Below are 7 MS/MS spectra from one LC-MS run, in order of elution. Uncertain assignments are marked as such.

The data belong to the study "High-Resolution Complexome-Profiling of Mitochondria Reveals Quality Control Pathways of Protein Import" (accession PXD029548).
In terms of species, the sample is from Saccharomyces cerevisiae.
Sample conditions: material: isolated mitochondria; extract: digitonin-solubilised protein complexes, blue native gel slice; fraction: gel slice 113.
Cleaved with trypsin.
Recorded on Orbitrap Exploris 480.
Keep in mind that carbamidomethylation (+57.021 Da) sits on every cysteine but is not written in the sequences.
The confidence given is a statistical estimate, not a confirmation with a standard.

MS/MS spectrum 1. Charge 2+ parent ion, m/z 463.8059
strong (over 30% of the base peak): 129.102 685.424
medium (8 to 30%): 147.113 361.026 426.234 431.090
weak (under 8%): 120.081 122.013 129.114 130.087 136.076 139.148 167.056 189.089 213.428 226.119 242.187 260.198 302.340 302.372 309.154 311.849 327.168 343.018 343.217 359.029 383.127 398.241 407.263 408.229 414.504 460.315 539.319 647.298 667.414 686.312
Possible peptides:
* IKPQTVIK | 75%
Measured neutral mass: 925.597 Da
Peaks accounted for: 147.113 is y1; 260.198 is y2; 460.315 is y4; 685.424 is y6; 343.217 is y6++; 407.263 is y7++; 242.187 is b2; 667.414 is b6; 129.102 is y1-H2O; 130.087 is y1-NH3; 309.154 is internal PQT-H2O; 327.168 is internal PQT; 426.234 is internal PQTV; 539.319 is internal PQTVI

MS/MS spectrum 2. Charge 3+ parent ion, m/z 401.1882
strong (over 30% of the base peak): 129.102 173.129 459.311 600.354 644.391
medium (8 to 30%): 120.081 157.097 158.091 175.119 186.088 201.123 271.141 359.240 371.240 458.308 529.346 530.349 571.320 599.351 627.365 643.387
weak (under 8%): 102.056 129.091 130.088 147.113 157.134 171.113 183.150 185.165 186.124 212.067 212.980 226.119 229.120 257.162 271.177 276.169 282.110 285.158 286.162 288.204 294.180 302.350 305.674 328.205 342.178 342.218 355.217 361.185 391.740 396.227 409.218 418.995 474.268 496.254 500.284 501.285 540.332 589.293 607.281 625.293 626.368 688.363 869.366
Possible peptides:
* FGKEDESSFR | 85%
Elemental formula: C52H76N14O19
Calculated mass: 1200.5411 Da
Backbone bonds with an ion: 5 of 9
Measured neutral mass: 1200.543 Da
Peaks accounted for: 175.119 is y1; 409.218 is y3; 496.254 is y4; 625.293 is y5; 869.366 is y7; 158.091 is y1-NH3; 607.281 is y5-H2O; 102.056 is E immonium; 120.081 is F immonium

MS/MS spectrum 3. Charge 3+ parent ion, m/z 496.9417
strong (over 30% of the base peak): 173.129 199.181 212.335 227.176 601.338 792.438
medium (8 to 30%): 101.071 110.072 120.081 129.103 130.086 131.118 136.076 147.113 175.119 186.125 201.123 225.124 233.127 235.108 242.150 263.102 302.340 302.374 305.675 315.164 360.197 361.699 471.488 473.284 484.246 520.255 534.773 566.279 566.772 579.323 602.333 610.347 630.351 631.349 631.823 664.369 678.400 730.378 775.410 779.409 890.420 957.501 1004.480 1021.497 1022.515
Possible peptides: unidentified
Measured neutral mass: 1487.803 Da

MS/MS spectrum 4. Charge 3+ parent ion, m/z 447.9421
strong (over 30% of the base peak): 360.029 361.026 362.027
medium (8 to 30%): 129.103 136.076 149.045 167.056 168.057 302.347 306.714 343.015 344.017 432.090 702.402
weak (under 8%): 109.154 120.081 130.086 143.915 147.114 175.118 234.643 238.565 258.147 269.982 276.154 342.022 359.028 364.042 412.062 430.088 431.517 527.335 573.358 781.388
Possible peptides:
* RKELLELALEK | 90%
Elemental formula: C60H108N16O18
Calculated mass: 1340.8028 Da
Backbone bonds with an ion: 5 of 10
Measured neutral mass: 1340.804 Da
Peaks accounted for: 147.114 is y1; 276.154 is y2; 573.358 is y5; 702.402 is y6; 527.335 is b4; 129.103 is y1-H2O; 130.086 is y1-NH3; 258.147 is y2-H2O

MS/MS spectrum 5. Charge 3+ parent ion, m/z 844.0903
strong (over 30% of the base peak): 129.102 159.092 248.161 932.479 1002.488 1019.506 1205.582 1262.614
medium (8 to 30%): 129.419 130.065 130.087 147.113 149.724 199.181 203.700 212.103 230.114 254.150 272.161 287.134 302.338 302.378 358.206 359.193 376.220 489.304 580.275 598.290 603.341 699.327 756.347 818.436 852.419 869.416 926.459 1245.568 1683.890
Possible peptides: none found
Measured neutral mass: 2529.249 Da

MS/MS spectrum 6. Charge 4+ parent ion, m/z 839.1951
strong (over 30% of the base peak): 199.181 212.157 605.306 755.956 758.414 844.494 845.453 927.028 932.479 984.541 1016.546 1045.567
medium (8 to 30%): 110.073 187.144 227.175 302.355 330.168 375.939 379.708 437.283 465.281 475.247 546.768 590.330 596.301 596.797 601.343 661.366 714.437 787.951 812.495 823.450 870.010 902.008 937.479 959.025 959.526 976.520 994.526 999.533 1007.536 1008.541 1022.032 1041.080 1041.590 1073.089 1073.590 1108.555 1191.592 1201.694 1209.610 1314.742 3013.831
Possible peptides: none found
Measured neutral mass: 3352.751 Da

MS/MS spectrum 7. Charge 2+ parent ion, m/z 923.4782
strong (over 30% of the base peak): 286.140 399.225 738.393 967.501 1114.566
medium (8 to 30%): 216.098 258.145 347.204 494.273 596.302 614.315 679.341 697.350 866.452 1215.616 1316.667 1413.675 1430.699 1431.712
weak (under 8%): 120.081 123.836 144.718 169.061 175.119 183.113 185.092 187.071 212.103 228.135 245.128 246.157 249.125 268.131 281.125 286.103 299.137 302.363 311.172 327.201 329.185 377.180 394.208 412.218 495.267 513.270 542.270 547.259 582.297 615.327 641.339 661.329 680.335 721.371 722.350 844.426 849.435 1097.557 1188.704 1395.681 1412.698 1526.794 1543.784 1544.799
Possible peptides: no peptide assigned
Measured neutral mass: 1844.942 Da